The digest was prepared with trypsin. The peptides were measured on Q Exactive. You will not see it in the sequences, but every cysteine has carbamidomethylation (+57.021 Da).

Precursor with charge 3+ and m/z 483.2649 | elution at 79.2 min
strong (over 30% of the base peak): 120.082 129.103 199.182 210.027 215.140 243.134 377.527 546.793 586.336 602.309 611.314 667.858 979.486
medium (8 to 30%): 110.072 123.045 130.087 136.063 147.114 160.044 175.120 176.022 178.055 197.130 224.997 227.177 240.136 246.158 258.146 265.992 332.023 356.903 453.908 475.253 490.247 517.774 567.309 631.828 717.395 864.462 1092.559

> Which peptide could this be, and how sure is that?
IIELDFNKAEQK
Match probability: 0.99

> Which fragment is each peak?
120.082	Imm-F
129.103	y1-H2O
130.087	y1-NH3
147.114	y1
199.182	a2
215.140	int. IE-CO
227.177	b2
243.134	int. IE
258.146	y2-NH3
475.253	y4
490.247	y8^2
546.793	y9^2
602.309	y10-H2O^2
611.314	y10^2
667.858	y11^2
717.395	y6
864.462	y7
979.486	y8
1092.559	y9

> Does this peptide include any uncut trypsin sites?
The sequence shows 1: after K8.